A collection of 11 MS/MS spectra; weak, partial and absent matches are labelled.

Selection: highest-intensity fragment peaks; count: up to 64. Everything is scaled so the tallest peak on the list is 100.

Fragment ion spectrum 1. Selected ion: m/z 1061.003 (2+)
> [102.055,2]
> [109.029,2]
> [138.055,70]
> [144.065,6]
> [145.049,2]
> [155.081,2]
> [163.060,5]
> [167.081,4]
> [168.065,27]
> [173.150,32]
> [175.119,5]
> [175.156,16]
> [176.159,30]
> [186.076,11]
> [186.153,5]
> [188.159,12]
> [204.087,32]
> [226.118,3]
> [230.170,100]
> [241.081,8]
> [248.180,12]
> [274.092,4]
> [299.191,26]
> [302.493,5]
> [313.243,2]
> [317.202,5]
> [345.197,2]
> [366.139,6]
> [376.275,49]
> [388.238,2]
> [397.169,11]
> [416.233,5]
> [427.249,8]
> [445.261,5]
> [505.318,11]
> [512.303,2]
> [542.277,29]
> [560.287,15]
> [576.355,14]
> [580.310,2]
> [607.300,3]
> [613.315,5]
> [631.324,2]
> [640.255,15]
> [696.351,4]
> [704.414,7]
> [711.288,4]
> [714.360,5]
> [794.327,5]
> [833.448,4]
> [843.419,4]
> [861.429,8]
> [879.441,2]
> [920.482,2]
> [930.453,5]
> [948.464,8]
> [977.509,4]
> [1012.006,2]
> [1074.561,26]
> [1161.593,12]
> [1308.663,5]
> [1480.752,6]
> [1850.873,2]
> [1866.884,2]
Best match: unassigned
Neutral mass: 2119.991 Da

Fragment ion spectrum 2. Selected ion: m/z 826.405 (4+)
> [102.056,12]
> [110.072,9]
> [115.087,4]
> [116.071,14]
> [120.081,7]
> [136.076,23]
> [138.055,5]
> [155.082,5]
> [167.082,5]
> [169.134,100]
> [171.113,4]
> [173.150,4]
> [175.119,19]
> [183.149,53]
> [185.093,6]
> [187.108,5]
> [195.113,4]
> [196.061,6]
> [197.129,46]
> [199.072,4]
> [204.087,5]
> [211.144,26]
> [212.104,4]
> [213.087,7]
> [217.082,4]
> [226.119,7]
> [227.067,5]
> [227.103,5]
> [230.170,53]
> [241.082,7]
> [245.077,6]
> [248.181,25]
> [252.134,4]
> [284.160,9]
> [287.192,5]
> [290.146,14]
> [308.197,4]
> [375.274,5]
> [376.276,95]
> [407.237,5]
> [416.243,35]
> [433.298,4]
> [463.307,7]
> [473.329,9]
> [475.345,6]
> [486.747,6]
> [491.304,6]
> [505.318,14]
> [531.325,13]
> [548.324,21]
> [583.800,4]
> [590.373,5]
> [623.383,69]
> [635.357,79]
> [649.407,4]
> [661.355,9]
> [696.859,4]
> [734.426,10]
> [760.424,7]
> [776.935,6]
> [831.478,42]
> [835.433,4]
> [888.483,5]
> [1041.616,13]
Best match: not identified
Neutral mass: 3301.591 Da

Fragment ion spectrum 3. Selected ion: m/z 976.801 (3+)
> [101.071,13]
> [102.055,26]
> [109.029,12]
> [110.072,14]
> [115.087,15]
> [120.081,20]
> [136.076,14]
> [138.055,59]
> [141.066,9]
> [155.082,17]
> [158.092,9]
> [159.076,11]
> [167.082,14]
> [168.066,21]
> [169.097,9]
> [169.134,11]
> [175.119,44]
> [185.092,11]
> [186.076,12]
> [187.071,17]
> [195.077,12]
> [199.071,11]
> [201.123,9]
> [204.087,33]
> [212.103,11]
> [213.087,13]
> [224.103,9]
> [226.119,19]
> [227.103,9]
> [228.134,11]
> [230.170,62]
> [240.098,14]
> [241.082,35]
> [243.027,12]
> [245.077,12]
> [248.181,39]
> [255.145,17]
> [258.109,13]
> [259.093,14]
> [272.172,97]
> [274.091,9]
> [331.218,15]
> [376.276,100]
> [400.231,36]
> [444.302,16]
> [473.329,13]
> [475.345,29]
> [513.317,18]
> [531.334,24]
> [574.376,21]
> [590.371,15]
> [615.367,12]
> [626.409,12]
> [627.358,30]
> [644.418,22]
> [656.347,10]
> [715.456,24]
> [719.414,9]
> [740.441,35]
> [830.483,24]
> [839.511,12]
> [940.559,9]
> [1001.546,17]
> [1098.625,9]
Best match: unassigned
Neutral mass: 2927.381 Da

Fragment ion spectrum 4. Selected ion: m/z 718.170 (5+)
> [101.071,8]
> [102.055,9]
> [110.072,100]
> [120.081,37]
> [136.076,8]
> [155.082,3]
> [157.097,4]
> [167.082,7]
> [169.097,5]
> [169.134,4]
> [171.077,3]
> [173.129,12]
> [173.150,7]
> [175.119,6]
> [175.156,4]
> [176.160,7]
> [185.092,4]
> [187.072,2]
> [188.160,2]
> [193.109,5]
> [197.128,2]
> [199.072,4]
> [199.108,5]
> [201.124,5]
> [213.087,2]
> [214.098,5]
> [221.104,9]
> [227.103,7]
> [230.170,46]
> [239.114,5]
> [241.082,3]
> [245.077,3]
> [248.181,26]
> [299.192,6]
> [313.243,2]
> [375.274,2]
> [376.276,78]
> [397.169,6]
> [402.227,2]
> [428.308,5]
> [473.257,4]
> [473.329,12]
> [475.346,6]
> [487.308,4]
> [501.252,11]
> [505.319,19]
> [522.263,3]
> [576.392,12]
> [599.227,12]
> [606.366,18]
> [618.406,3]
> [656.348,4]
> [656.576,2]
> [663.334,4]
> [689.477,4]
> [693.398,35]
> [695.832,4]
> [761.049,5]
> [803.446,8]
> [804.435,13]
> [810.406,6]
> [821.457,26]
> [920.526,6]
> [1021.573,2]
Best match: no peptide assigned
Neutral mass: 3585.814 Da

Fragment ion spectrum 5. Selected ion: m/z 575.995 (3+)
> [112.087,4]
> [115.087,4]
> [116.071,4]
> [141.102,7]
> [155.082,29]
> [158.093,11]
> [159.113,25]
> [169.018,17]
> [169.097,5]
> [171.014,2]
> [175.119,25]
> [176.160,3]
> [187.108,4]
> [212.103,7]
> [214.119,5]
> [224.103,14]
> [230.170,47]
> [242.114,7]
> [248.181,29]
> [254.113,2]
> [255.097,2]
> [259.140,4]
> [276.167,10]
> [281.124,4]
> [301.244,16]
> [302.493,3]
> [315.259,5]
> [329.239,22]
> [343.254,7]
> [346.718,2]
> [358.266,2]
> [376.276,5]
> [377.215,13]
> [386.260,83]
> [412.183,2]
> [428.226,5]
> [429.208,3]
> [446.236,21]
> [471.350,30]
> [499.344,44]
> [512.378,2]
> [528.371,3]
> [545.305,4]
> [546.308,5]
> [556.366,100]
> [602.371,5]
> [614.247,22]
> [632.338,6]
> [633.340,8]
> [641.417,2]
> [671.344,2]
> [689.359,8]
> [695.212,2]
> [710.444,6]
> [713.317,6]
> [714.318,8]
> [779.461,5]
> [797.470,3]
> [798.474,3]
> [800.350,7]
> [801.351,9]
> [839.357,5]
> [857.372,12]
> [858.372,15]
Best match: no confident match
Neutral mass: 1724.963 Da

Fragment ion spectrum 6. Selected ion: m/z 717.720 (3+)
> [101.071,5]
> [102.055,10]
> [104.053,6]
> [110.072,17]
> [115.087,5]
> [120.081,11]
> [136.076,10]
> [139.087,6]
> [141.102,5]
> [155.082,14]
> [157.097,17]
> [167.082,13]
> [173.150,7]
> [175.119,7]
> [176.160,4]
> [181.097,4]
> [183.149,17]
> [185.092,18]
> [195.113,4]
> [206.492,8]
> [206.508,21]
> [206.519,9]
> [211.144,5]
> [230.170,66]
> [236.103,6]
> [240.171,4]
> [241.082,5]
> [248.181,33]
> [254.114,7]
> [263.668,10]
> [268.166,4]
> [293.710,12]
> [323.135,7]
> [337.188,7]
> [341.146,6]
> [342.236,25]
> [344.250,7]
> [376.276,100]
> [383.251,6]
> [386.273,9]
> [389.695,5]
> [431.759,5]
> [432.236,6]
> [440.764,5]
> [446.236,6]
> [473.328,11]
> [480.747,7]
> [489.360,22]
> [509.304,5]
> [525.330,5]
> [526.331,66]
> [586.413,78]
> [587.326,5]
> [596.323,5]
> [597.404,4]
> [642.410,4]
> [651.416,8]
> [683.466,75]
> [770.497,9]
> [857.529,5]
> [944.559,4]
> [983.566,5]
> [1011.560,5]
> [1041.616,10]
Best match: (tmt)-RAS(ph)PGLSMPSSSPPIK(tmt) via the M+1 peak
Estimated confidence: firm
Intensity explained: 69%
Source protein: Krueppel-like factor 3 (KLF3, P57682)
Position in protein: 90-105
Neutral mass: 2150.138 Da (M+1 peak)
Peak assignments:
> [101.071,5] = ?
> [102.055,10] = ?
> [104.053,6] = M immonium
> [110.072,17] = ?
> [115.087,5] = ?
> [120.081,11] = ?
> [136.076,10] = ?
> [139.087,6] = ?
> [141.102,5] = ?
> [155.082,14] = int PG
> [157.097,17] = int PS-CO
> [167.082,13] = int PS-H2O
> [173.150,7] = ?
> [175.119,7] = ?
> [176.160,4] = ?
> [181.097,4] = ?
> [183.149,17] = int PI-CO
> [185.092,18] = int PS
> [195.113,4] = int PP
> [206.492,8] = ?
> [206.508,21] = ?
> [206.519,9] = ?
> [211.144,5] = int PI
> [230.170,66] = tag ion
> [236.103,6] = ?
> [240.171,4] = ?
> [241.082,5] = ?
> [248.181,33] = ?
> [254.114,7] = ?
> [263.668,10] = b3-H3PO4 2+
> [268.166,4] = int PGL
> [293.710,12] = y3 2+
> [323.135,7] = ?
> [337.188,7] = ?
> [341.146,6] = ?
> [342.236,25] = y4 2+
> [344.250,7] = ?
> [376.276,100] = y1
> [383.251,6] = ?
> [386.273,9] = b1
> [389.695,5] = b5 2+
> [431.759,5] = ?
> [432.236,6] = ?
> [440.764,5] = b7-H3PO4 2+
> [446.236,6] = b6 2+
> [473.328,11] = ?
> [480.747,7] = b7-H2O 2+
> [489.360,22] = y2
> [509.304,5] = ?
> [525.330,5] = ?
> [526.331,66] = b3-H3PO4
> [586.413,78] = y3
> [587.326,5] = ?
> [596.323,5] = ?
> [597.404,4] = ?
> [642.410,4] = ?
> [651.416,8] = ?
> [683.466,75] = y4
> [770.497,9] = y5
> [857.529,5] = y6
> [944.559,4] = y7
> [983.566,5] = ?
> [1011.560,5] = b8-H3PO4
> [1041.616,10] = y8

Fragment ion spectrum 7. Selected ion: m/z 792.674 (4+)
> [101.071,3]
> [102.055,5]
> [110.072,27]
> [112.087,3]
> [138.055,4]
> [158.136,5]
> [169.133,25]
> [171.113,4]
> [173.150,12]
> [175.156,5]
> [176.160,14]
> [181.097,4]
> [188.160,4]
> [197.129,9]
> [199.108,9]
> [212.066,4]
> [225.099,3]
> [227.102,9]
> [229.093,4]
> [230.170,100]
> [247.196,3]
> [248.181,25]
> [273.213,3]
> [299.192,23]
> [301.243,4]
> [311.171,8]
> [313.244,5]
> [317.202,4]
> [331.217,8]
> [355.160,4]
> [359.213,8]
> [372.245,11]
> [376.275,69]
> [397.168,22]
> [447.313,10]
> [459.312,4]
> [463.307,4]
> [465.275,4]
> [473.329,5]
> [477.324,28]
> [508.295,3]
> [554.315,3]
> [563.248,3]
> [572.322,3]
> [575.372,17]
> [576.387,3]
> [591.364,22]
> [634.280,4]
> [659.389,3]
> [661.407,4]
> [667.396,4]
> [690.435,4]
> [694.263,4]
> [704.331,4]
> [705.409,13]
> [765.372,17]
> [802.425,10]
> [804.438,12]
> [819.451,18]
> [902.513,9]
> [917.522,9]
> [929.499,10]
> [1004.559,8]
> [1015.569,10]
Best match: no reliable match
Neutral mass: 3166.667 Da

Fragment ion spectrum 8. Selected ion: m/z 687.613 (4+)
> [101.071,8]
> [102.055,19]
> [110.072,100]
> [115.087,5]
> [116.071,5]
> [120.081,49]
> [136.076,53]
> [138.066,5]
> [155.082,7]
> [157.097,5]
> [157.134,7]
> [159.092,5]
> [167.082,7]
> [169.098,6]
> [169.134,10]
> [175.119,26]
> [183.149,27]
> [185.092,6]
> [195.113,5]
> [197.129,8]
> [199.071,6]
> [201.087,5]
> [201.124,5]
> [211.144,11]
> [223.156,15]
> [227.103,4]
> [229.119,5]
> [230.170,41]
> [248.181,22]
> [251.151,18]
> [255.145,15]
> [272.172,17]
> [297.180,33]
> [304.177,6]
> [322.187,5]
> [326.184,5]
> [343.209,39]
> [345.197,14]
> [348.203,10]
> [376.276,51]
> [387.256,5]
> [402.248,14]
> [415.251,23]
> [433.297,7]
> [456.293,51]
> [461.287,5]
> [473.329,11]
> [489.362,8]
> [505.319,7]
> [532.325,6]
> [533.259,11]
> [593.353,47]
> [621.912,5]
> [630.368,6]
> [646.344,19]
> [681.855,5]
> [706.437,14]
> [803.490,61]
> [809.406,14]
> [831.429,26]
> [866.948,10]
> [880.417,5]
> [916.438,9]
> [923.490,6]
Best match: unidentified
Neutral mass: 2746.423 Da

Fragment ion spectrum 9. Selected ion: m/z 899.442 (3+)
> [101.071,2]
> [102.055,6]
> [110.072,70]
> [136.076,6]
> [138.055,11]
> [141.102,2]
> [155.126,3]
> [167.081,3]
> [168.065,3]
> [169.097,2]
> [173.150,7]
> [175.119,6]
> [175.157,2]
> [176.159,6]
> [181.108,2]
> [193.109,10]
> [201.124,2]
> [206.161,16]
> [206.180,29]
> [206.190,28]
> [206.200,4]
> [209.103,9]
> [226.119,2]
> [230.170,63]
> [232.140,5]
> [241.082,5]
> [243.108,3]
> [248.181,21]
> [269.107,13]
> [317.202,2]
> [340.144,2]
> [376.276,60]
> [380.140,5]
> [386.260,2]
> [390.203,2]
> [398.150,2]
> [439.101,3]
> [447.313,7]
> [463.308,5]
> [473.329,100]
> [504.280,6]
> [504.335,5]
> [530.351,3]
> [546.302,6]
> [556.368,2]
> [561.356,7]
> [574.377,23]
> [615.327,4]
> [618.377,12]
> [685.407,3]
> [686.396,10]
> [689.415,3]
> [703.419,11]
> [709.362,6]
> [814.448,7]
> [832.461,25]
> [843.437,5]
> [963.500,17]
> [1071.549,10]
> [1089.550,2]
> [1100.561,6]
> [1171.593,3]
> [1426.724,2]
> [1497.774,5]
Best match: (tmt)-C(cam)RS(ph)VELDLNQAHMEETPK(tmt) via the M+1 peak
Estimated confidence: firm
Intensity explained: 67%
Source protein: Maternal embryonic leucine zipper kinase (MELK, Q14680)
Position in protein: 503-520
Neutral mass: 2695.304 Da (M+1 peak)
Peak assignments:
> [101.071,2] = Q immonium
> [102.055,6] = E immonium
> [110.072,70] = H immonium
> [136.076,6] = ?
> [138.055,11] = ?
> [141.102,2] = ?
> [155.126,3] = ?
> [167.081,3] = ?
> [168.065,3] = ?
> [169.097,2] = ?
> [173.150,7] = ?
> [175.119,6] = ?
> [175.157,2] = ?
> [176.159,6] = ?
> [181.108,2] = int AH-CO
> [193.109,10] = ?
> [201.124,2] = ?
> [206.161,16] = ?
> [206.180,29] = ?
> [206.190,28] = ?
> [206.200,4] = ?
> [209.103,9] = int AH
> [226.119,2] = ?
> [230.170,63] = tag ion
> [232.140,5] = ?
> [241.082,5] = ?
> [243.108,3] = int NQ
> [248.181,21] = ?
> [269.107,13] = int HM
> [317.202,2] = ?
> [340.144,2] = int AHM
> [376.276,60] = y1
> [380.140,5] = int HME-H2O
> [386.260,2] = ?
> [390.203,2] = b1
> [398.150,2] = int HME
> [439.101,3] = ?
> [447.313,7] = ?
> [463.308,5] = ?
> [473.329,100] = y2
> [504.280,6] = ?
> [504.335,5] = ?
> [530.351,3] = ?
> [546.302,6] = b2
> [556.368,2] = y3-H2O
> [561.356,7] = ?
> [574.377,23] = y3
> [615.327,4] = b3-H3PO4
> [618.377,12] = ?
> [685.407,3] = y4-H2O
> [686.396,10] = y4-NH3
> [689.415,3] = ?
> [703.419,11] = y4
> [709.362,6] = ?
> [814.448,7] = y5-H2O
> [832.461,25] = y5
> [843.437,5] = b5-H3PO4
> [963.500,17] = y6
> [1071.549,10] = b7-H3PO4
> [1089.550,2] = ?
> [1100.561,6] = y7
> [1171.593,3] = y8
> [1426.724,2] = b10-H3PO4
> [1497.774,5] = b11-H3PO4

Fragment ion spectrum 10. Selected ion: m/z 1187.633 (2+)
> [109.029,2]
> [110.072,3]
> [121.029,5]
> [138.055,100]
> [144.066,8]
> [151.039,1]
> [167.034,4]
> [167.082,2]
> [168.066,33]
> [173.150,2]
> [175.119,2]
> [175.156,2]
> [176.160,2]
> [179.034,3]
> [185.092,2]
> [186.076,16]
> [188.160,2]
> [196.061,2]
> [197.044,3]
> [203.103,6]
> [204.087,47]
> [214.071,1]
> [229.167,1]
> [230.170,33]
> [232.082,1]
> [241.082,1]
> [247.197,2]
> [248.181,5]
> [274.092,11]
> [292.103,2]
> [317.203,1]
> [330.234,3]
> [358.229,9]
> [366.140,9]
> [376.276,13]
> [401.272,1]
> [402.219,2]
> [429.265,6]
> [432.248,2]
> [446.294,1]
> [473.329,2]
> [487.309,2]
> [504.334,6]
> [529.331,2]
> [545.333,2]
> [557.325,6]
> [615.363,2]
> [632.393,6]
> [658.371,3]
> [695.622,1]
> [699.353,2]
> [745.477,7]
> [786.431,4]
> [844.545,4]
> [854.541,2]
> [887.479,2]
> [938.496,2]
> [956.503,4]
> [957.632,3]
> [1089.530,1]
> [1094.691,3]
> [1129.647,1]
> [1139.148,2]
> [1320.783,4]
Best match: (tmt)-QAQTQTS(ph)PEHLVLQQK(tmt)
Estimated confidence: firm
Intensity explained: 30%
Source protein: Cip1-interacting zinc finger protein (CIZ1, Q9ULV3)
Position in protein: 344-359
Neutral mass: 2373.251 Da
Peak assignments:
> [109.029,2] = ?
> [110.072,3] = H immonium
> [121.029,5] = ?
> [138.055,100] = ?
> [144.066,8] = ?
> [151.039,1] = ?
> [167.034,4] = ?
> [167.082,2] = ?
> [168.066,33] = ?
> [173.150,2] = ?
> [175.119,2] = ?
> [175.156,2] = ?
> [176.160,2] = ?
> [179.034,3] = ?
> [185.092,2] = ?
> [186.076,16] = ?
> [188.160,2] = ?
> [196.061,2] = ?
> [197.044,3] = ?
> [203.103,6] = ?
> [204.087,47] = ?
> [214.071,1] = ?
> [229.167,1] = ?
> [230.170,33] = tag ion
> [232.082,1] = ?
> [241.082,1] = ?
> [247.197,2] = ?
> [248.181,5] = ?
> [274.092,11] = ?
> [292.103,2] = ?
> [317.203,1] = ?
> [330.234,3] = a1
> [358.229,9] = b1
> [366.140,9] = ?
> [376.276,13] = y1
> [401.272,1] = a2
> [402.219,2] = ?
> [429.265,6] = b2
> [432.248,2] = ?
> [446.294,1] = ?
> [473.329,2] = ?
> [487.309,2] = y2-NH3
> [504.334,6] = y2
> [529.331,2] = a3
> [545.333,2] = ?
> [557.325,6] = b3
> [615.363,2] = y3-NH3
> [632.393,6] = y3
> [658.371,3] = b4
> [695.622,1] = ?
> [699.353,2] = ?
> [745.477,7] = y4
> [786.431,4] = b5
> [844.545,4] = y5
> [854.541,2] = ?
> [887.479,2] = b6
> [938.496,2] = ?
> [956.503,4] = b7-H3PO4
> [957.632,3] = y6
> [1089.530,1] = ?
> [1094.691,3] = y7
> [1129.647,1] = ?
> [1139.148,2] = ?
> [1320.783,4] = y9

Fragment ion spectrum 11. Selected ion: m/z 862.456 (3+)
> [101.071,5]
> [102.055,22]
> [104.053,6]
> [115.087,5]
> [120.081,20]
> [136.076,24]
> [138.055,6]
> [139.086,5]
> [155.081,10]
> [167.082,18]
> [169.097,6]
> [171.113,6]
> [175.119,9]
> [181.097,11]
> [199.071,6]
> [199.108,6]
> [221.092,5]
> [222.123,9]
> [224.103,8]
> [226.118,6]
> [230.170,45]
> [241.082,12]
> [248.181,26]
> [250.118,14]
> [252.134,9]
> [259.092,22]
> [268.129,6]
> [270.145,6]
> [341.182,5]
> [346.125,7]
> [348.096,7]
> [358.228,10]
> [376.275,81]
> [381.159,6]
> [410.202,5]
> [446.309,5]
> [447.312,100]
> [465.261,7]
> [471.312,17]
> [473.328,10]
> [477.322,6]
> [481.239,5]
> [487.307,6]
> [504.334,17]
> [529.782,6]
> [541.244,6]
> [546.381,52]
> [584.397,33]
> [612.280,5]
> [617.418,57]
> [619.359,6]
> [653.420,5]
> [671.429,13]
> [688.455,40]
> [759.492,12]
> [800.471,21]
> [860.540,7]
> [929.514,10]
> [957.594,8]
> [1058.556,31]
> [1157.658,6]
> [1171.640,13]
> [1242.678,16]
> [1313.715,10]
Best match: none found
Neutral mass: 2584.346 Da

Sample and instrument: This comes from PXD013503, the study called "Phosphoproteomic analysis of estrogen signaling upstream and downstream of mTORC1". Source organism: Homo sapiens. Spectrometer: Q Exactive.